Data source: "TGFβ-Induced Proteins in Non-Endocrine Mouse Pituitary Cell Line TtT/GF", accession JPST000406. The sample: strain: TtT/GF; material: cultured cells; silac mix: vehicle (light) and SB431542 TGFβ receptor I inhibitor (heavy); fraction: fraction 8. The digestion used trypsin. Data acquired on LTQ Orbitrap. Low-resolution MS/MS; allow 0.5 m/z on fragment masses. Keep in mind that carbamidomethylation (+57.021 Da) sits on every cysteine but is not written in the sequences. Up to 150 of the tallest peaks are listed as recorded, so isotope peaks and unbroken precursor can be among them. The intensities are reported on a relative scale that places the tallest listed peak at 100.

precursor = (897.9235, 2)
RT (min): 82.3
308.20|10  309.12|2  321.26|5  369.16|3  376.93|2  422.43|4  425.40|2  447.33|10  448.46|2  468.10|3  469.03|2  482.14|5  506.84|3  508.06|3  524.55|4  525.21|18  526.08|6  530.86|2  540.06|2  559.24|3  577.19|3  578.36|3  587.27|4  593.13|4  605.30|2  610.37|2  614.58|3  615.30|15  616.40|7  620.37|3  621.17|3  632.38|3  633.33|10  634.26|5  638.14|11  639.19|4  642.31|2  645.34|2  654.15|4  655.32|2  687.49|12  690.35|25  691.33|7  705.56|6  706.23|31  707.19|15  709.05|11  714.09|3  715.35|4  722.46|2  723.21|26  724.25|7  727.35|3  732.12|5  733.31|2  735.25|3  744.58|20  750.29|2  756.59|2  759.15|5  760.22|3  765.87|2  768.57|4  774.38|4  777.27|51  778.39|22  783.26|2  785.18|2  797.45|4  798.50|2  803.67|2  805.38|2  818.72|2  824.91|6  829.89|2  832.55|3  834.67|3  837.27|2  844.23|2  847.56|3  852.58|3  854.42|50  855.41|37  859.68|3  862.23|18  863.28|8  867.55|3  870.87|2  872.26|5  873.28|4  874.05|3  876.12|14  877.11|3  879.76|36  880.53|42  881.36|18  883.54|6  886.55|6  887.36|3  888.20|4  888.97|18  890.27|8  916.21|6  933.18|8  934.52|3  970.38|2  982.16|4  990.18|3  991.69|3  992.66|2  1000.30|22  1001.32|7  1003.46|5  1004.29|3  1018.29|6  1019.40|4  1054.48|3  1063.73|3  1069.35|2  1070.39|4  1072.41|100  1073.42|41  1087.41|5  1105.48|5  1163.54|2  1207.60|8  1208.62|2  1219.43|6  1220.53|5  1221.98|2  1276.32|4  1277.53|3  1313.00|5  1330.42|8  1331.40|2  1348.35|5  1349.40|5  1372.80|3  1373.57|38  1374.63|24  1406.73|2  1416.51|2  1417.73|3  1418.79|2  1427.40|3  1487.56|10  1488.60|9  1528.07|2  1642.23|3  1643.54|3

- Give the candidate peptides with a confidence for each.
  FCNPGFPIGCYITDK[Label:13C(6)]
Assignment confidence: confident

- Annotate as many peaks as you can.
  y3+ (369.16), y4+ (482.14), y5+ (645.34), y6+ (805.38), y7+ (862.23), y9+ (1072.41), y10+ (1219.43), y12+ (1373.57), y12++ (687.49), y13+ (1487.56), y13++ (744.58), b2+ (308.20), b6+ (723.21), b8+ (933.18), y9-H2O+ (1054.48), b5-NH3+ (559.24), b6-NH3+ (706.23), b8-NH3+ (916.21), precursor-H2O++ (888.97), b6-NH3+ isotope (707.19), b6+ isotope (724.25), y7+ isotope (863.28), y9+ isotope (1073.42), y10+ isotope (1220.53), y12+ isotope (1374.63), y13+ isotope (1488.60)

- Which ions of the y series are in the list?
  y3, y4, y5, y6, y7, y9, y10, y12 and y13.

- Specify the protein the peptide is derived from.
  Transmembrane 9 superfamily member 2 (Tm9sf2, P58021), residues 172 to 186.

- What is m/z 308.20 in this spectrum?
  m/z 308.20 = b2+; the first 2 residues (FC), charge 1+.